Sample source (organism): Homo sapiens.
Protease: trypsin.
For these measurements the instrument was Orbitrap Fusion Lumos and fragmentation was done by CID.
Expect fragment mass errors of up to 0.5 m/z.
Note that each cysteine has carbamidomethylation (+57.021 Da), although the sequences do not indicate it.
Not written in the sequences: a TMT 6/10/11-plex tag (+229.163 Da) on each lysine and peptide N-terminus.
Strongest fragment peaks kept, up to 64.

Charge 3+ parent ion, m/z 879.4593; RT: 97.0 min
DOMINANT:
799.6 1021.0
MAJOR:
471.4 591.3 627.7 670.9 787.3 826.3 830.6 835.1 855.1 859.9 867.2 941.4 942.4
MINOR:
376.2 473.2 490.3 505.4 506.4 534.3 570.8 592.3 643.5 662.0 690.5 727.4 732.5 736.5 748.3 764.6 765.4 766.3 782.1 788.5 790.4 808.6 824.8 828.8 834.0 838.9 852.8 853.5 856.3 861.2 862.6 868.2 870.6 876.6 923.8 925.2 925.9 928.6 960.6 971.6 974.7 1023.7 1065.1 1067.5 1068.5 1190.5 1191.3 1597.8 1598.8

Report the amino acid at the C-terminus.
K = lysine.

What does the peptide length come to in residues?
Number of residues: 19.

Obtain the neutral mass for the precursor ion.
The expression (m/z − 1.00728) × 3 evaluates to 2635.356 Da.

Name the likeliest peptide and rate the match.
1) TRPWLQELSMGS[+79.9663]PGPVTNK | 99%

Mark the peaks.
376.2: y1; 490.3: y2; 591.3: y3; 690.5: y4; 787.3: y5; 941.4: y7; 471.4: y7^2; 570.8: b7^2; 627.7: b8^2; 670.9: b9^2; 736.5: b10^2; 1023.7: b16^2; 473.2: y2-NH3; 826.3: y6-H2O; 1067.5: y9-H3PO4; 534.3: y9-H3PO4^2; 643.5: y11-H3PO4^2; 764.6: y13-H3PO4^2; 662.0: b9-H2O^2; 727.4: b10-H2O^2; 1597.8: b12-H3PO4; 799.6: b12-H3PO4^2; 876.6: b14-H3PO4^2; 974.7: b16-H3PO4^2; 1065.1: b17-H2O^2; 592.3: y3 iso1; 788.5: y5 iso1; 942.4: y7 iso1

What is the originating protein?
AP-4 complex accessory subunit Tepsin (TEPSIN, Q96N21), residues 322 to 340.

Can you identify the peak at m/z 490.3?
The peak at m/z 490.3 is the ion y2, which here means the last 2 residues (NK), charge 1+.